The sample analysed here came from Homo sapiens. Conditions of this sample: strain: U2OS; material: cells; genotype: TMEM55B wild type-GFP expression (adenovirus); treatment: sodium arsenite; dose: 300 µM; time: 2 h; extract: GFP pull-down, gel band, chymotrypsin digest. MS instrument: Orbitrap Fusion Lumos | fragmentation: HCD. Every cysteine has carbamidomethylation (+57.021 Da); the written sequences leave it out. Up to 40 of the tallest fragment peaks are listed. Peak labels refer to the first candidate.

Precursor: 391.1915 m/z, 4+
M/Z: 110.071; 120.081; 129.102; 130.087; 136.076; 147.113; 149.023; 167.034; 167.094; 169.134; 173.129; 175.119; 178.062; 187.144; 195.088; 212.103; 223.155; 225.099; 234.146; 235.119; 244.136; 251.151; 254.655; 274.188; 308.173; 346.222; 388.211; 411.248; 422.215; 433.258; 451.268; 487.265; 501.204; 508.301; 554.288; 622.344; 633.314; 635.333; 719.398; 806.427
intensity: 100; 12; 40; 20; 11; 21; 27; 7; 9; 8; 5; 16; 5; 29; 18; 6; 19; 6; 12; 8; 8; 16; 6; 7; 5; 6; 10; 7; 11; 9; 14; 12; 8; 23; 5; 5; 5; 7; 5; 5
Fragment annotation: 110.07 (H immonium), 129.10 (y1-H2O), 187.14 (a2), 147.11 (y1), 130.09 (y1-NH3), 234.15 (y2), 120.08 (F immonium), 635.33 (y6), 308.17 (internal-LGH)
ID: TLGHFM(+15.99)SHSSNISK
How sure: 60%
Neutral mass: 1560.737 Da
Probable co-eluting peptide: HIISPNPHVR, charge 3, m/z 390.56; its peaks: 175.12 (y1), 251.15 (b2), 274.19 (y2), 411.25 (y3), 451.27 (b4), 508.30 (y4), 622.34 (y5), 719.40 (y6), 806.43 (y7)